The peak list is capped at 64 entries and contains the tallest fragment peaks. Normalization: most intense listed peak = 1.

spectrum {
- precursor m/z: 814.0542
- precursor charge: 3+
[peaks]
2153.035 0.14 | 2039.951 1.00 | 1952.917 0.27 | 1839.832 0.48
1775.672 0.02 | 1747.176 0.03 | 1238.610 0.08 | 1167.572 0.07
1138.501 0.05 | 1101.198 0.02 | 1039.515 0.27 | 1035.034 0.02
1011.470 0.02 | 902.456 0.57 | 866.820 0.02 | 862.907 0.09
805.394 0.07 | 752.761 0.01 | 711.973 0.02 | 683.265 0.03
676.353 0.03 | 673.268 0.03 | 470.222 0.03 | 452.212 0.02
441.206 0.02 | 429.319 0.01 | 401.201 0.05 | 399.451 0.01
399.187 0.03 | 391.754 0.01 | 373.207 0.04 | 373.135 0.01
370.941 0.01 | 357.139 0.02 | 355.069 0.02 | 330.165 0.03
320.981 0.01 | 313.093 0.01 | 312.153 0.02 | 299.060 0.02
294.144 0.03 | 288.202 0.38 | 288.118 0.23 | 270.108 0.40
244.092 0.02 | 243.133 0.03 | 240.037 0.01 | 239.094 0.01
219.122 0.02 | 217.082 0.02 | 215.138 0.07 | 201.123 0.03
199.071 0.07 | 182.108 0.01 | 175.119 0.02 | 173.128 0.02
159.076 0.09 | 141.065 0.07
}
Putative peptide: ASEISIDDEELAQHPATTEDIR
Confidence: secure, 99%
PTMs: none; Monoisotopic mass: 2439.1401 Da; Error: +0.3 ppm; Share of listed intensity explained: 88%; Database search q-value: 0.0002; From protein: pre-rRNA 2'-O-ribose RNA methyltransferase FTSJ3 (Ftsj3, Q9DBE9); Organism: Mus musculus; Order taken from the database: A1-S2, D8-E10, P15-D20
Peak identities: 141.065 is b_2-18 | 159.076 is b_2 | 173.128 is int(IS-28) | 175.119 is y_1 | 199.071 is int(SE-18) | 201.123 is int(IS) | 215.138 is int(EI-28) | 217.082 is int(SE) | 243.133 is int(EI) | 270.108 is b_3-18 | 288.118 is b_3 | 288.202 is y_2 | 312.153 is int(SEI-18) | 330.165 is int(SEI) | 373.207 is a_4 | 401.201 is b_4 | 470.222 is b_5-18 | 676.353 is y_12^2 | 862.907 is y_15^2 | 902.456 is y_8 | 1011.470 is y_18-18^2 | 1039.515 is y_9 | 1167.572 is y_10 | 1238.610 is y_11 | 1839.832 is y_16 | 1952.917 is y_17 | 2039.951 is y_18 | 2153.035 is y_19

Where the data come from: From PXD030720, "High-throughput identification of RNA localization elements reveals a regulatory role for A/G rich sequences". Origin (species): Mus musculus. Enzymatic digestion was performed using trypsin. Which instrument? Q Exactive HF. Fragments with a clear isotope pattern were recalculated as singly charged ions.